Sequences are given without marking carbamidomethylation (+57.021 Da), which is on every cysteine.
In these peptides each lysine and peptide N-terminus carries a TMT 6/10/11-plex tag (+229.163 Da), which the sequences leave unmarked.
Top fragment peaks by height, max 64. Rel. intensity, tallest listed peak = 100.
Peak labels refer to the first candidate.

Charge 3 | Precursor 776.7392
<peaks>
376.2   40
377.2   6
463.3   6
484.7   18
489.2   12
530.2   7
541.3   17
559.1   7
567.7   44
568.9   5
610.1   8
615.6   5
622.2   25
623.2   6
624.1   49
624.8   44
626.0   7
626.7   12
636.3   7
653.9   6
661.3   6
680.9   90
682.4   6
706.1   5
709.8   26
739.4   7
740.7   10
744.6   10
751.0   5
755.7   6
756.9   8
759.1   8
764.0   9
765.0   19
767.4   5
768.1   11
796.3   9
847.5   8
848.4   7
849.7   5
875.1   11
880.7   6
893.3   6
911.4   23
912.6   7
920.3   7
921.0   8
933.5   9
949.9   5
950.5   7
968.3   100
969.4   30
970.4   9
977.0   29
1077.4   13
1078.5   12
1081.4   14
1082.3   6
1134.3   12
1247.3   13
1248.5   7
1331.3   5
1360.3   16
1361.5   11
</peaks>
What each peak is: {"376.2": "y1 +K", "489.2": "y2 +L", "636.3": "y3 +M[+15.9949]", "796.3": "y4 +C", "911.4": "y5 +D", "968.3": "y6 +G", "484.7": "y6^2", "1081.4": "y7 +L", "541.3": "y7^2", "626.7": "y9^2 +GL", "622.2": "b4", "1077.4": "b8", "1134.3": "b9 +G", "567.7": "b9^2", "624.1": "b10^2 +L", "680.9": "b11^2 +L", "709.8": "b12^2 +G", "977.0": "b16^2", "893.3": "y5-18", "530.2": "b8-18^2", "377.2": "y1 iso1", "623.2": "b4 iso1", "969.4": "y6 iso1", "1082.3": "y7 iso1"}
Hits: {"ATGYPQTEGLLGDCM[+15.9949]LK": "99%"}
Calculated mass: 2327.1907 Da | Error: +2.2 ppm | Explained intensity: 63% | Bonds covered: 10 of 16 | From protein: Endophilin-A3 (Sh3gl3, Q62421) | Protein positions: 83-99 | Taxon: Mus musculus | Measured neutral mass: 2327.196 Da | Order not shown by the fragments: A1-Y4, P5-E8

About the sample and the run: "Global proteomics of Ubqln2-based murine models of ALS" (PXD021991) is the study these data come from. The study covers Homo sapiens and Mus musculus. Conditions of this sample: material: hippocampus; tmt channels: Ubqln2 knockout and wild type littermates mixed; method: TMT10-plex SPS-MS3, Orbitrap Fusion; fraction: 7. The proteins had been digested by trypsin. The peptide ions were fragmented by CID. The fragment scans are low resolution (about ±0.5 m/z).